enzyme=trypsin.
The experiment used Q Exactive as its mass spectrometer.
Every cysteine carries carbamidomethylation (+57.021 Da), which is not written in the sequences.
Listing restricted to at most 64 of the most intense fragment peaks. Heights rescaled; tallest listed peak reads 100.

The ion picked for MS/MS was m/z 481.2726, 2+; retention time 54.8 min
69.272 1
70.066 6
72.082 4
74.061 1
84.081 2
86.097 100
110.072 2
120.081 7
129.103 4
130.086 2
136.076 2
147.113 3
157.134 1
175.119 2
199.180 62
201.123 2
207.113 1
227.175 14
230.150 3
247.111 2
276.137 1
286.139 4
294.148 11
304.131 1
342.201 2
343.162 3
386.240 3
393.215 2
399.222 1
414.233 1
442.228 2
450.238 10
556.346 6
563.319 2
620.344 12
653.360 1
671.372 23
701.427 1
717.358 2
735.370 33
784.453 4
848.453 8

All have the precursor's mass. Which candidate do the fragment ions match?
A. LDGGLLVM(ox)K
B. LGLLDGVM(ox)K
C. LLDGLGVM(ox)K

Best fit: C

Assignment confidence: high
Assigned peaks: imm V (72.08) | imm K-NH3 (84.08) | imm L/I (86.10) | y1-H2O (129.10) | y1-NH3 (130.09) | y1 (147.11) | a2 (199.18) | b2 (227.18) | y2-CH4SO (230.15) | VM(ox) internal (247.11) | y2-H2O (276.14) | LDG internal (286.14) | y2 (294.15) | GVM(ox) internal (304.13) | b3 (342.20) | DGLG internal (343.16) | y4-CH4SO (386.24) | y3 (393.22) | b4 (399.22) | y4 (450.24) | y6-CH4SO (556.35) | y5 (563.32) | y6 (620.34) | y7-CH4SO (671.37) | y7-H2O (717.36) | y7 (735.37) | y8-CH4SO (784.45) | y8 (848.45)